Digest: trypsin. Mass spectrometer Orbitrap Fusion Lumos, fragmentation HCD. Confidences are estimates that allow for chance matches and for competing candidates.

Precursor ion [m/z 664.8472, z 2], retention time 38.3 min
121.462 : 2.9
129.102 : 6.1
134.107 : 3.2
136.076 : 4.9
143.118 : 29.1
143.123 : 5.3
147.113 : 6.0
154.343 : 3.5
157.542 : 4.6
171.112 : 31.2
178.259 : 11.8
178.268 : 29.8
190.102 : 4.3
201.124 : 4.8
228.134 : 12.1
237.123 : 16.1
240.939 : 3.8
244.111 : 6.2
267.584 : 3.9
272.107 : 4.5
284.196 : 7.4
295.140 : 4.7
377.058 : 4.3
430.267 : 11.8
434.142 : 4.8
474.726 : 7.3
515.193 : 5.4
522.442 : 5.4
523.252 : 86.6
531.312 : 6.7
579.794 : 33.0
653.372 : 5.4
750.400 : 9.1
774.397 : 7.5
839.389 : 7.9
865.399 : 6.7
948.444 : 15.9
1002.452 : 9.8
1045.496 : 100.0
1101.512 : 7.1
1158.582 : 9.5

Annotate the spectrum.
- y1, 147.113
- y4, 430.267
- y5, 531.312
- y7, 774.397
- y8, 948.444
- y8(2+), 474.726
- y9, 1045.496
- y9(2+), 523.252
- y10, 1158.582
- y10(2+), 579.794
- b2, 171.112
- b3, 284.196
- y1-H2O, 129.102
- a2, 143.118
- internal-PC(+71.04)-CO, 244.111
- internal-PC(+71.04), 272.107
- internal-PC(+71.04)QD, 515.193

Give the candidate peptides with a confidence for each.
  AVLPC(+71.04)QDTPSVK (fairly confident, 90%)

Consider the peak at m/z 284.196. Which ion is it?
Assignment for m/z 284.196: b3, i.e. the first 3 residues (AVL), charge 1+.

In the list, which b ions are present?
b2 and b3.

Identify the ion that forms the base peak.
Ion y9 is the peak at m/z 1045.496: the last 9 residues (PCQDTPSVK), charge 1+.

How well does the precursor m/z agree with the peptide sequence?
The expected m/z is 664.8476, making the error -0.6 ppm.